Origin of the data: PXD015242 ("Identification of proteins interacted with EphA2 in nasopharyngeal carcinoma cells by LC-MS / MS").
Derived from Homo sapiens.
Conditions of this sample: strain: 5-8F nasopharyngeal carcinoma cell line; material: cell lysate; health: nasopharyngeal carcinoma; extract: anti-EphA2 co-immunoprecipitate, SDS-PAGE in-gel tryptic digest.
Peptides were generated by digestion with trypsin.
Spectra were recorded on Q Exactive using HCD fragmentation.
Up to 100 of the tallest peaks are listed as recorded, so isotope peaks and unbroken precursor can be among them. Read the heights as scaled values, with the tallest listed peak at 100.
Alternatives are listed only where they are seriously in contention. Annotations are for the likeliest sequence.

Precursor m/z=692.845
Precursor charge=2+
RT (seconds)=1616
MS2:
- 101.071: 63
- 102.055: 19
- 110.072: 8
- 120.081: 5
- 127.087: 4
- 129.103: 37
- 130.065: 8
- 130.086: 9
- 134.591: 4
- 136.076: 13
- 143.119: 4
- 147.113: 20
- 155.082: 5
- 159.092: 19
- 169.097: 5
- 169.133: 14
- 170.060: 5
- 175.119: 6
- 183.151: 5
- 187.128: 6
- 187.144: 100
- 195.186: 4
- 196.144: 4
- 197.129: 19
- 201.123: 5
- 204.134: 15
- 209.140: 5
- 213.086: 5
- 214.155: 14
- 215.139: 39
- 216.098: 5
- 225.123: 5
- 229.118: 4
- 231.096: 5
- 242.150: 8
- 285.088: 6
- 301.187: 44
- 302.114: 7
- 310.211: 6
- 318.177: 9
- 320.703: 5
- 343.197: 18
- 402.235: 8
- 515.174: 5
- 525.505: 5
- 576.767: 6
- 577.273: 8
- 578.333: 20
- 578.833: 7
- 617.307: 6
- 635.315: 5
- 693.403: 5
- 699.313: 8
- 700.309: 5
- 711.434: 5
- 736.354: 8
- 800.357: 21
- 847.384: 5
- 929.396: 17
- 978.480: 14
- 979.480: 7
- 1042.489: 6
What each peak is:
a2+ 187.144
Q immonium 101.071
b2+ 215.139
y1-H2O+ 129.103
y7+ 800.357
y1+ 147.113
E immonium 102.055
b2-H2O+ 197.129
b3+ 343.197
y8+ 929.396
y3+ 318.177
y1-NH3+ 130.086
y6+ 699.313
y10-H2O++ iso1 577.273
y10-H2O++ 576.767
y9+ 1042.489
F immonium 120.081
y6-CH4SO+ 635.315
Suggested sequence: TLQLETSFM(+15.99)GNK (0.99)
PTMs: oxidation on M9 | Elemental formula: C59H97N15O21S | Calculated monoisotopic mass: 1383.6704 Da | Cleavages seen: 7 of 11 | Organism: Homo sapiens | Observed mass: 1383.675 Da | Order taken from the database: T1-L2, S7-M9, G10-N11